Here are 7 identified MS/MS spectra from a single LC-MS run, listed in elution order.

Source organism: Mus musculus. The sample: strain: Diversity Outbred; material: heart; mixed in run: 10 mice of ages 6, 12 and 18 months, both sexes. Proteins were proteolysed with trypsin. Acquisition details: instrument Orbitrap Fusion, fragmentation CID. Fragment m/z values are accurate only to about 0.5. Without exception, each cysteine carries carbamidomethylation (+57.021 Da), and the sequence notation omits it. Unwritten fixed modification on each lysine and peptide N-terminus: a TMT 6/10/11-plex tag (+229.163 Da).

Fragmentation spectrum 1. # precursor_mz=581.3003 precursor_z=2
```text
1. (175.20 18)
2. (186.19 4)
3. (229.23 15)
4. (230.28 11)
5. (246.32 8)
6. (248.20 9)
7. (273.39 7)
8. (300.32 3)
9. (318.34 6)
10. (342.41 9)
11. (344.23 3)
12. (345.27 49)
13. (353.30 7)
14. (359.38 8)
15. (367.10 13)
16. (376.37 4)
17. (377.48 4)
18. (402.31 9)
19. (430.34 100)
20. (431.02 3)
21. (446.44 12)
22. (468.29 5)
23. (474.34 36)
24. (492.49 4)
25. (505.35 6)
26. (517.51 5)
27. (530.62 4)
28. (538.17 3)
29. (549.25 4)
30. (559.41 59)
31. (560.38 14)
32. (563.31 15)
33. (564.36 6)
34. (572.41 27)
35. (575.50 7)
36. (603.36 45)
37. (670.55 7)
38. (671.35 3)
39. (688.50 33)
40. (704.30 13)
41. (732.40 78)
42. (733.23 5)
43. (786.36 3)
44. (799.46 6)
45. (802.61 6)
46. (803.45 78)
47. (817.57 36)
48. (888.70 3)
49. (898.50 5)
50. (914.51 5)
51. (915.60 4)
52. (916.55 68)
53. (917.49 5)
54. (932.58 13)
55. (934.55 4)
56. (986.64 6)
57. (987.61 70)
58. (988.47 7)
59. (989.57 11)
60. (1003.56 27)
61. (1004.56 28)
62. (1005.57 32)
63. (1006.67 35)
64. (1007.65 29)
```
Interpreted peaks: 430.34: y4; 732.40: b4; 803.45: b5; 987.61: b7; 916.55: b6; 559.41: y5; 345.27: b1; 603.36: b3; 817.57: y7; 474.34: b2; 688.50: y6; 572.41: prec-H2O 2+; 175.20: y1; 229.23: y2-NH3; 560.38: y5 13C; 446.44: a2; 359.38: y3; 246.32: y2; 988.47: b7 13C; 575.50: a3; 799.46: y7-H2O; 917.49: b6 13C; 733.23: b4 13C; 898.50: b6-H2O
Assignment: DEEEALAR [0.99]

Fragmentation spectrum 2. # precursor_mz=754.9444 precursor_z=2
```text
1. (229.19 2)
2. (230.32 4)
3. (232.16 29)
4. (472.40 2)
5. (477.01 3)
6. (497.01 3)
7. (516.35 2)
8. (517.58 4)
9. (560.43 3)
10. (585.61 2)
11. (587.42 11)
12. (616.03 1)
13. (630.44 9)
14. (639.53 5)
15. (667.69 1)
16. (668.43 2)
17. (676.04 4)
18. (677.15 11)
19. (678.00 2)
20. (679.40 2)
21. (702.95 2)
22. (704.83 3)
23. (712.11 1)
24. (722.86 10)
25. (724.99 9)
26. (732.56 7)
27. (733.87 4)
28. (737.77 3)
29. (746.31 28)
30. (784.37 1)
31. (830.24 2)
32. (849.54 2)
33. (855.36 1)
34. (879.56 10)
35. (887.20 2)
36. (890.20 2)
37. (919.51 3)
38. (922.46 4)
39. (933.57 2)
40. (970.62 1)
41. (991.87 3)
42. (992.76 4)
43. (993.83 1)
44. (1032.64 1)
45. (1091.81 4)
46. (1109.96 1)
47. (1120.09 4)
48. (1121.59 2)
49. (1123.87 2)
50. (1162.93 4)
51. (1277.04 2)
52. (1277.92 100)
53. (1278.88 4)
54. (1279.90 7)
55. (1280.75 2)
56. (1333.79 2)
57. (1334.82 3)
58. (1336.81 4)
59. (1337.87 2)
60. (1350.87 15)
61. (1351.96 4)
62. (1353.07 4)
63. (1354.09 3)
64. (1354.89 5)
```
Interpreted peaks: 1277.92: b7; 232.16: y2; 746.31: prec-H2O 2+; 587.42: b1; 879.56: b3; 630.44: y6; 732.56: b2-H2O; 922.46: y8; 1278.88: b7 13C; 992.76: b4; 1091.81: b5; 1162.93: b6; 1334.82: b8; 993.83: b4 13C
Assignment: KYEIVADGR [0.99]

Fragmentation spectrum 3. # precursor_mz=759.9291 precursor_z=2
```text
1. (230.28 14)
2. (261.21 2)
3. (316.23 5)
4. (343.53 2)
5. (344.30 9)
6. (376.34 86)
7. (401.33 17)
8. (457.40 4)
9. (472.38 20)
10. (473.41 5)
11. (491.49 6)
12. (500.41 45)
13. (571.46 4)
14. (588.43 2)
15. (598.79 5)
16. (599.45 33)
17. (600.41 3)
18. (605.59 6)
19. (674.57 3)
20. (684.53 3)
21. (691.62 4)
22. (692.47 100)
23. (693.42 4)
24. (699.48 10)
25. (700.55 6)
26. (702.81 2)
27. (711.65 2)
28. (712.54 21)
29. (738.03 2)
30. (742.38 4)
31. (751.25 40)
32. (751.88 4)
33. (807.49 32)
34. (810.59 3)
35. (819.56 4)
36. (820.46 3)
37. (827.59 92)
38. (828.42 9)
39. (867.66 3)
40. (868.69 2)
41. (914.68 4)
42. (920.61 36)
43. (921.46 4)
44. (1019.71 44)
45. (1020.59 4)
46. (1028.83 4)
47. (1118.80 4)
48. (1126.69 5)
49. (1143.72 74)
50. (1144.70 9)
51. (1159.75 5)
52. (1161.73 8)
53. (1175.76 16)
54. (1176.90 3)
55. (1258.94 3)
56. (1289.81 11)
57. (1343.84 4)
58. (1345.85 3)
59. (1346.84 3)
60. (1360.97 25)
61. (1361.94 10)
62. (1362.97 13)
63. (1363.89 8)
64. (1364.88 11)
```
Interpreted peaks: 692.47: y4; 827.59: b6; 376.34: y1; 1143.72: b9; 500.41: b3; 1019.71: y7; 751.25: prec-H2O 2+; 920.61: y6; 599.45: b4; 807.49: y5; 712.54: b5; 472.38: a3; 401.33: b2; 1175.76: y9; 1144.70: b9 13C; 828.42: b6 13C; 344.30: b1; 491.49: y2; 316.23: a1; 1126.69: b9-NH3; 914.68: b7; 1020.59: y7 13C; 1118.80: y8; 693.42: y4 13C; 921.46: y6 13C; 571.46: a4; 600.41: b4 13C; 1176.90: y9 13C; 810.59: b6-NH3; 684.53: a5
Assignment: NGVVLDSNDK [0.99]

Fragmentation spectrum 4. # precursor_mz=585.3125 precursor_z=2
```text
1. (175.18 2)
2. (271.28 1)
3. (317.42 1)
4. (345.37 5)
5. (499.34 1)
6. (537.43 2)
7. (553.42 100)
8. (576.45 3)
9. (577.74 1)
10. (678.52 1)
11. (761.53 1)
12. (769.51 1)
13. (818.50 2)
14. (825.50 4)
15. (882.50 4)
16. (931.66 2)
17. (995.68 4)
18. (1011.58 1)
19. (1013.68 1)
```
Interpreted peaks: 345.37: b1; 995.68: b6; 825.50: y6; 882.50: b5; 576.45: prec-H2O 2+; 175.18: y1; 769.51: b4
Assignment: DM(ox)YNIIR [0.90]

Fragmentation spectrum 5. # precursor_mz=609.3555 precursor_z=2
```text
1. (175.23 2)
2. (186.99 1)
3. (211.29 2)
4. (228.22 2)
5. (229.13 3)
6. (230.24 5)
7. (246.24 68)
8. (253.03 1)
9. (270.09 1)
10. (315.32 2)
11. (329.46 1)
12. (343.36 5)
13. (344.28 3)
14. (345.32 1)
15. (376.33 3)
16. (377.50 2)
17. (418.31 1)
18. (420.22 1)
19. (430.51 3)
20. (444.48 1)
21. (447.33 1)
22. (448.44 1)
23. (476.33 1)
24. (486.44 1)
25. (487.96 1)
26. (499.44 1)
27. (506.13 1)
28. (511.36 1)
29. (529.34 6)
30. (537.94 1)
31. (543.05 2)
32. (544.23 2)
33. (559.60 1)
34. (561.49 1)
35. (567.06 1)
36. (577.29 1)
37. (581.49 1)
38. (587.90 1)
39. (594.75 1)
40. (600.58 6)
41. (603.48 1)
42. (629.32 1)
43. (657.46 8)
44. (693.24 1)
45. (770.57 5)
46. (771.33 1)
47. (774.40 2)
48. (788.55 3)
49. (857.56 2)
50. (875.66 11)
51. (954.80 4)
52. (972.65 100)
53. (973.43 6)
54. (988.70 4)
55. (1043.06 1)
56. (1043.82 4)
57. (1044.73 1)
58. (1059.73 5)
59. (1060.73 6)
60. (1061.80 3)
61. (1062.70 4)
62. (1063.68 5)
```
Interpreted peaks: 972.65: b7; 246.24: y2; 875.66: y8; 657.46: b4; 529.34: b3; 600.58: prec-H2O 2+; 343.36: b1; 1043.82: b8; 788.55: y7; 229.13: y2-NH3; 430.51: b2; 175.23: y1; 315.32: a1; 1044.73: b8 13C
Assignment: LSVQLSDAR [0.99]

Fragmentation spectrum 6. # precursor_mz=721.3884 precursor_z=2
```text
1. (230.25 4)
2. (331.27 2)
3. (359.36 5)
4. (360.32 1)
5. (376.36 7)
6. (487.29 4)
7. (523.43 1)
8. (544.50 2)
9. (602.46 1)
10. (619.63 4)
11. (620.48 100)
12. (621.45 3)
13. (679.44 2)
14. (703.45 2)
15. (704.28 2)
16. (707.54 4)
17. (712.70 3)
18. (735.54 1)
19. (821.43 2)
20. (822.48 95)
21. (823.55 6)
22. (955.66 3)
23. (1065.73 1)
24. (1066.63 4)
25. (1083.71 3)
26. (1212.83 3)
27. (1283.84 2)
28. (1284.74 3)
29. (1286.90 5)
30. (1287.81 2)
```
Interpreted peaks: 620.48: y3; 822.48: b5; 376.36: y1; 823.55: b5 13C; 707.54: b4; 487.29: b2; 621.45: y3 13C; 955.66: y6; 712.70: prec-H2O 2+; 1083.71: y7; 544.50: b3; 331.27: a1; 735.54: y4; 1065.73: y7-H2O; 523.43: y2
Assignment: EQGYDPFK [0.99]

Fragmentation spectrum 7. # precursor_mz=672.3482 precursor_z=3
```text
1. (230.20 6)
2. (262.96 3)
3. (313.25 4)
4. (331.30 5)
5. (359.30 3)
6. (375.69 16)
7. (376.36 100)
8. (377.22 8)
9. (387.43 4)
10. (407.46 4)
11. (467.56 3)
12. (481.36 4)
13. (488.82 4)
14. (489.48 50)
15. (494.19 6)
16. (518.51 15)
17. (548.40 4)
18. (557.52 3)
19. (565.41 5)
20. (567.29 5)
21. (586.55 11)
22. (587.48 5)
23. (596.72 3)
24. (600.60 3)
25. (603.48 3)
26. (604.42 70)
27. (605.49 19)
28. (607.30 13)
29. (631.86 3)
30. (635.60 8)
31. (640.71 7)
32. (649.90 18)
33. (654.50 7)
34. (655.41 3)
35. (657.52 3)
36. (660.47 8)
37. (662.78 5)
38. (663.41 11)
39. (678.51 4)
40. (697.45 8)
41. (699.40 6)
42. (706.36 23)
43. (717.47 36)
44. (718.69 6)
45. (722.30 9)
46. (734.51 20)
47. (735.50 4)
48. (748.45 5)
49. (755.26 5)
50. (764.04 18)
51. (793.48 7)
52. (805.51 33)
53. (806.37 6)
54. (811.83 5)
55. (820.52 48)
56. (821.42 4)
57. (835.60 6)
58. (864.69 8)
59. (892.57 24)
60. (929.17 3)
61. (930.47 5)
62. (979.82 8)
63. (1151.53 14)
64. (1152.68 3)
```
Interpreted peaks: 376.36: y1; 604.42: y3; 489.48: y2; 820.52: b14 2+; 717.47: y4; 805.51: b6; 892.57: b7; 706.36: y11 2+ or b12 2+; 734.51: b5; 764.04: b13 2+; 649.90: b11 2+; 518.51: b3; 1151.53: b10; 586.55: y3-H2O; 864.69: y5; 377.22: y1 13C; 979.82: y6; 806.37: b6 13C; 735.50: b5 13C; 1152.68: b10 13C
Assignment: SNSSEASSGDFLDLK [0.99]